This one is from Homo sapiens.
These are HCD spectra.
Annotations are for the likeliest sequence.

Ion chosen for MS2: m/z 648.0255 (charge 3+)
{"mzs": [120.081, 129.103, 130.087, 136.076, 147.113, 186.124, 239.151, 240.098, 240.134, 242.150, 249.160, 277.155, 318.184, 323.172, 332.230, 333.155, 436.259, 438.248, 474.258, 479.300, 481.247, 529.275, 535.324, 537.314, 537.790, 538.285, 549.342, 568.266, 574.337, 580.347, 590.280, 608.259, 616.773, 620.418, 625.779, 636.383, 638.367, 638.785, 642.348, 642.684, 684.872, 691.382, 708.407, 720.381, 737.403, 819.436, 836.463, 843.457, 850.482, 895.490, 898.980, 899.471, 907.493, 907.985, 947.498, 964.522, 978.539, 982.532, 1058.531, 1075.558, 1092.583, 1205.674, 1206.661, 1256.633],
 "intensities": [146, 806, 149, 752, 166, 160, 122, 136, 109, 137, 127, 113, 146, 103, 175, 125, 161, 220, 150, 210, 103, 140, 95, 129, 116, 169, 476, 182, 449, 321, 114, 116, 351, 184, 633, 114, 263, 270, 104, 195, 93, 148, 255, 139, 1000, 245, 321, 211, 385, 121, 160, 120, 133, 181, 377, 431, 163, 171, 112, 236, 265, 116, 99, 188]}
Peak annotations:
147.11 → y1
332.23 → y3
479.30 → y4
580.35 → y5
708.41 → y6
836.46 → y7
964.52 → y8
1092.58 → y9
1205.67 → y10
684.87 → y11++
843.46 → y14++
907.49 → y15++
574.34 → b5
737.40 → b6
850.48 → b7
978.54 → b8
129.10 → y1-H2O
130.09 → y1-NH3
691.38 → y6-NH3
819.44 → y7-NH3
947.50 → y8-NH3
474.26 → y8-NH3++
1075.56 → y9-NH3
537.79 → y9-H2O++
538.29 → y9-NH3++
898.98 → y15-NH3++
239.15 → b2-H2O
240.13 → b2-NH3
720.38 → b6-NH3
642.35 → prec-NH3+++
186.12 → internal GK
242.15 → internal LQ
249.16 → internal LY-CO
277.16 → internal LY
318.18 → internal GFL
333.16 → internal QGF
481.25 → internal GFLY
120.08 → Imm-F
136.08 → Imm-Y
642.68 → prec-NH3+++ 13C
Suggested sequence: KQGFLYLQQQQTFGKK
How sure: almost certain
Also possible: none found
Mods: none
Molecular formula: C90H140N24O24
Calculated mass: 1941.0472 Da
Share of listed intensity explained: 68%
Source protein: Docking protein 2 (DOK2, O60496)
Organism: Homo sapiens
Residues the ladder does not order: G3-L5, G14-K15